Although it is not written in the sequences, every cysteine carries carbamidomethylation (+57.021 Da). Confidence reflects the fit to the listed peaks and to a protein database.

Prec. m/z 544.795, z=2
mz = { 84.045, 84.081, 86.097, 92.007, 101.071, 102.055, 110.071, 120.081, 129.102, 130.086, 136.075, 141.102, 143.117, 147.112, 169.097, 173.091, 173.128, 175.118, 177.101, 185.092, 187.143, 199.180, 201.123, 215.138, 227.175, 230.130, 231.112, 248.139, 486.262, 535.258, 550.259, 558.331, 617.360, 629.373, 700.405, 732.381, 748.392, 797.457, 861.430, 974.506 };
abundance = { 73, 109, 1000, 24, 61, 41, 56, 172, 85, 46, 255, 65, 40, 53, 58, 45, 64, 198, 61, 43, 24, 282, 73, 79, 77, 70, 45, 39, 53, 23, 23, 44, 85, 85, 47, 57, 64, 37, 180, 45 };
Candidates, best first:
1) GFSPAAAAQLR, probability 0.99
Theoretical neutral mass: 1087.5774 Da | Cleavages seen: 5 of 10 | From protein: Phosphotransferase (PANT1444_LOCUS8954, A0A7S0ELF7) | Precursor neutral mass: 1087.575 Da | Order taken from the database: G1-S3, A7-L10
Annotated peaks: {"175.12": "y_1", "558.33": "y_5", "629.37": "y_6", "700.41": "y_7", "797.46": "y_8", "177.10": "a_2", "141.10": "internal PA-CO", "169.10": "internal PA", "185.09": "internal SP", "84.05": "Q-NH3 immonium", "86.10": "L/I immonium", "101.07": "Q immonium", "120.08": "F immonium"}

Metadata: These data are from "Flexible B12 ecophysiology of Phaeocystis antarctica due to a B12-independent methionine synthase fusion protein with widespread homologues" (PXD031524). Derived from Phaeocystis antarctica. Cleaved with trypsin. Tandem mass spectra were obtained on Q Exactive.